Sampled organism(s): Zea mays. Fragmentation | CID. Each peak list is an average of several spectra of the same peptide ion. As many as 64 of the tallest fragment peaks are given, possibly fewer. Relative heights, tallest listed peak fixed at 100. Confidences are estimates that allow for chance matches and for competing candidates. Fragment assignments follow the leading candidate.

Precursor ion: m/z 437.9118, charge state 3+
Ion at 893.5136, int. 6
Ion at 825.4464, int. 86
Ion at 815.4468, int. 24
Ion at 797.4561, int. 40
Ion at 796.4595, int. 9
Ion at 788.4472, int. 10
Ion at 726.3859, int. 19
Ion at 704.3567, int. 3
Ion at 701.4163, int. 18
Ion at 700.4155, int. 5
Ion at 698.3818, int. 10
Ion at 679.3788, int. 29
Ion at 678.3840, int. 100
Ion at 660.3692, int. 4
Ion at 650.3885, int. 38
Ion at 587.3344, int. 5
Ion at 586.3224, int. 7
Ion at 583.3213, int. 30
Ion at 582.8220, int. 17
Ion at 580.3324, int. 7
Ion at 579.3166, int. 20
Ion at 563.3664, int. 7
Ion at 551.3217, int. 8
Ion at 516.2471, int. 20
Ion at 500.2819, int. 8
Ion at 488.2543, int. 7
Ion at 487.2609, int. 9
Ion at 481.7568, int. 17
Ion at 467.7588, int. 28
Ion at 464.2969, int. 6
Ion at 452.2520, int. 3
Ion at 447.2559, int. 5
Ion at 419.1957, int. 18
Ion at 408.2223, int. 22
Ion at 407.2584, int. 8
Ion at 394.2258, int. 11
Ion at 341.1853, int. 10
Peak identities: 407.26 [PPLV internal] | 419.20 [b3] | 447.26 [y8^2] | 464.30 [RPPL internal] | 481.76 [b8^2] | 487.26 [y4] | 488.25 [a4] | 516.25 [b4] | 582.82 [y10^2] | 586.32 [y5] | 587.33 [y5+i] | 698.38 [a6] | 726.39 [b6] | 796.46 [y7] | 797.46 [a7] | 825.45 [b7] | 893.51 [y8]
Peptide call: FDRPPLVHLAF
ID confidence: secure, 99%
Other contenders: n/a
Modified residues: none
Formula: C64H94N16O14
Theoretical neutral mass: 1310.7135 Da
Intensity explained: 43%
Stretches of unproven order: D2-R3, P5-L6, L9-F11